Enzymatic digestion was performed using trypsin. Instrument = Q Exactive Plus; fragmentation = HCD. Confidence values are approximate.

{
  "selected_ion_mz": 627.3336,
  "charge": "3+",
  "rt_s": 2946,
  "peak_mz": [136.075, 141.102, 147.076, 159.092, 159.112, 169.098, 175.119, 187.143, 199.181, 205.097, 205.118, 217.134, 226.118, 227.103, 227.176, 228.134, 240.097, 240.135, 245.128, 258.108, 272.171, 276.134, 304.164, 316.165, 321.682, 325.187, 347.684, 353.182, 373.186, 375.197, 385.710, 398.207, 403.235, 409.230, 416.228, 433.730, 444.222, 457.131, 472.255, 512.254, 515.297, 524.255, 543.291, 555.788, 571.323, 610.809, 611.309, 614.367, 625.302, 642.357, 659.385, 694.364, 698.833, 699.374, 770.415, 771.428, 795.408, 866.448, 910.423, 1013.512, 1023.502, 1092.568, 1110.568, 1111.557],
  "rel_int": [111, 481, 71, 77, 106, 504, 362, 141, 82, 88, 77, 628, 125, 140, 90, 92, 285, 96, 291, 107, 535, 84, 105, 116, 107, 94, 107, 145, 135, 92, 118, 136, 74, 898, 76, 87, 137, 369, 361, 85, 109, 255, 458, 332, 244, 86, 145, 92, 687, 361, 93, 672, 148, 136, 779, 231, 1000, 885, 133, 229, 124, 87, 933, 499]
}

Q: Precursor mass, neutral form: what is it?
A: First m/z − 1.00728, then × 3: 1878.979 Da.

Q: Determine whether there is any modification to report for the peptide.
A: No reportable modification.

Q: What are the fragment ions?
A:
| m/z | ion |
|---|---|
| 175.119 | y1 |
| 272.171 | y2 |
| 409.230 | y3 |
| 205.118 | y3(2+) |
| 524.255 | y4 |
| 694.364 | y6 |
| 347.684 | y6(2+) |
| 795.408 | y7 |
| 398.207 | y7(2+) |
| 866.448 | y8 |
| 433.730 | y8(2+) |
| 1013.512 | y9 |
| 1110.568 | y10 |
| 555.788 | y10(2+) |
| 169.098 | b2 |
| 240.135 | b3 |
| 444.222 | b5 |
| 543.291 | b6 |
| 642.357 | b7 |
| 770.415 | b8 |
| 1092.568 | y10-H2O |
| 610.809 | y11-H2O(2+) |
| 611.309 | y11-NH3(2+) |
| 141.102 | a2 |
| 416.228 | a5 |
| 515.297 | a6 |
| 614.367 | a7 |
| 205.097 | int GF |
| 217.134 | int PF-CO |
| 226.118 | int QP |
| 228.134 | int VQ |
| 245.128 | int PF |
| 276.134 | int AGF |
| 304.164 | int GFV |
| 316.165 | int PFA |
| 325.187 | int VQP |
| 373.186 | int QPF |
| 403.235 | int GFVV |
| 472.255 | int VQPF |
| 571.323 | int PAGFVV |

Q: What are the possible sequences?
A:
#1 APAGFVVQPFATGLDHPR	98%